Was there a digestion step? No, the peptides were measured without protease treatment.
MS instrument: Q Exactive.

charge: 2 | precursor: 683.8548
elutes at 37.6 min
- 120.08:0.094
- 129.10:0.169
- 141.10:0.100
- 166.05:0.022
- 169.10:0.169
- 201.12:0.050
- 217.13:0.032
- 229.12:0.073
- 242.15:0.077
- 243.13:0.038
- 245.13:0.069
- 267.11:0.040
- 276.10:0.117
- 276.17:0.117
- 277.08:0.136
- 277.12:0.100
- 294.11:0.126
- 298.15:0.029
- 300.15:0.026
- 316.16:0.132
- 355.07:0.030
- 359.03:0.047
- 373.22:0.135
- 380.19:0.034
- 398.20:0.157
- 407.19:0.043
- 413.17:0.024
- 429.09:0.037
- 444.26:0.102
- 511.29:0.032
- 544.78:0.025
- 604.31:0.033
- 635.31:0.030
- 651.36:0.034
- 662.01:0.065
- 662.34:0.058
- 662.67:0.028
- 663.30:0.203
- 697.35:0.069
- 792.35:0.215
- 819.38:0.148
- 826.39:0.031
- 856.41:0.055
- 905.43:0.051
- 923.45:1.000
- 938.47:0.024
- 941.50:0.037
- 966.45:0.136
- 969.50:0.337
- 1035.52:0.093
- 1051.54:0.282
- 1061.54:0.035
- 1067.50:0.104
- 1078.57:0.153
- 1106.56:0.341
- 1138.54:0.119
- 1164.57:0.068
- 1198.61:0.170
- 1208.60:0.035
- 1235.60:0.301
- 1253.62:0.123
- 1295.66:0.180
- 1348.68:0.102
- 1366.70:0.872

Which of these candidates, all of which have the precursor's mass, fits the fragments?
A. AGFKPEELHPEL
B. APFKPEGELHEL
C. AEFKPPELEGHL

Option B. Matched b and y ions stand at 4 for A, 15 for B and 3 for C.

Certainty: 0.99
Matched peaks: 141.10 [a2] | 169.10 [b2] | 217.13 [internal PF-CO] | 243.13 [y2-H2O] | 245.13 [internal PF] | 267.11 [internal HE] | 276.17 [internal FK] | 298.15 [b3-H2O] | 300.15 [internal GEL] | 316.16 [b3] | 373.22 [internal PFK] | 380.19 [y3-H2O] | 398.20 [y3] | 413.17 [internal PEGE] | 444.26 [b4] | 511.29 [y4] | 544.78 [b10-H2O²⁺] | 697.35 [y6] | 826.39 [y7] | 856.41 [b8] | 905.43 [y8-H2O] | 923.45 [y8] | 969.50 [b9] | 1051.54 [y9] | 1078.57 [a10] | 1106.56 [b10] | 1198.61 [y10] | 1235.60 [b11] | 1295.66 [y11] | 1366.70 [p]